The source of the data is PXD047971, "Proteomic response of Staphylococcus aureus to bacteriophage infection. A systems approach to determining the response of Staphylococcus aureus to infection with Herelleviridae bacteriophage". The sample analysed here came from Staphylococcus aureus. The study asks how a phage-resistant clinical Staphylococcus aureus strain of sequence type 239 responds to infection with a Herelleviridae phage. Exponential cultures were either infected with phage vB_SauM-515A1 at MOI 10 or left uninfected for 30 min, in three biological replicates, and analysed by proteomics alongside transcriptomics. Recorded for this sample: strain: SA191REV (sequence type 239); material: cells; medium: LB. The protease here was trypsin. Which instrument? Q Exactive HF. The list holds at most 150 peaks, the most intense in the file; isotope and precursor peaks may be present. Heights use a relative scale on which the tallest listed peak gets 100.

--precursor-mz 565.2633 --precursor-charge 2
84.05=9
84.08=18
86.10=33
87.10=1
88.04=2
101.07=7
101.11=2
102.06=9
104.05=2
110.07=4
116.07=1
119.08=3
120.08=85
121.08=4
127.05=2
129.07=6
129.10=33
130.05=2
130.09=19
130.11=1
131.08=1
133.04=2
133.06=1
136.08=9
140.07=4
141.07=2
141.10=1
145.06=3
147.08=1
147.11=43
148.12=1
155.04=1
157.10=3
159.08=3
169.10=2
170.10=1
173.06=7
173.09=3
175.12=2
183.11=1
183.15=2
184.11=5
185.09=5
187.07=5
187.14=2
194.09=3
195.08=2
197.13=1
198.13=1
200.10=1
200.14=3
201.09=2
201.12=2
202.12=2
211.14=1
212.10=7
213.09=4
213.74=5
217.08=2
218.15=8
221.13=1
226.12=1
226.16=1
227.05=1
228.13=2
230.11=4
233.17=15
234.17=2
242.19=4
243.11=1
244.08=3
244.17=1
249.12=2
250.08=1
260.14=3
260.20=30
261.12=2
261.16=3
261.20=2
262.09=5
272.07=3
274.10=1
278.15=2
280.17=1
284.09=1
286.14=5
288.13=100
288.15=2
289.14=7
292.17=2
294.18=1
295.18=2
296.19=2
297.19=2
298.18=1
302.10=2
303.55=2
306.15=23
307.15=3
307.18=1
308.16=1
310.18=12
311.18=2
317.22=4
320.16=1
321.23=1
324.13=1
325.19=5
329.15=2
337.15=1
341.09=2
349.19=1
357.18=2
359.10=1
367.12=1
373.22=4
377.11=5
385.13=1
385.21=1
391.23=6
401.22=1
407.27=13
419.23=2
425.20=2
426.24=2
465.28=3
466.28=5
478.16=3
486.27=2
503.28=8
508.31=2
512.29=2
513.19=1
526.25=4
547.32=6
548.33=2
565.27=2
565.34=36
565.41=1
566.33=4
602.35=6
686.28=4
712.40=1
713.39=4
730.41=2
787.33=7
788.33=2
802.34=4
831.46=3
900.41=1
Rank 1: QTITC[+57.0215]TDYK 99%
Chemical formula: C47H76N12O18S
Mass error: -0.1 ppm
Fragment matches:
imm. Q-NH3 84.05
imm. K-NH3 84.08
imm. L/I 86.10
imm. L/I 13C 87.10
imm. D 88.04
a1 101.07
imm. K 101.11
y1-H2O 129.10
y1-NH3 130.09
y1-H2O 13C 130.11
imm. C(cam) 133.04
imm. Y 136.08
y1 147.11
y1 13C 148.12
a2 202.12
b2-H2O 212.10
b2-NH3 213.09
b2 230.11
y2-H2O 292.17
y2 310.18
y2 13C 311.18
b3-H2O 325.19
internal C[+57.0215]TD-H2O 359.10
internal C[+57.0215]TD 377.11
y3 425.20
b4-H2O 426.24
internal TC[+57.0215]TD 478.16
y4 526.25
parent^2 565.27
y5 686.28
y6 787.33
y6 13C 788.33
b7-H2O 802.34
y7 900.41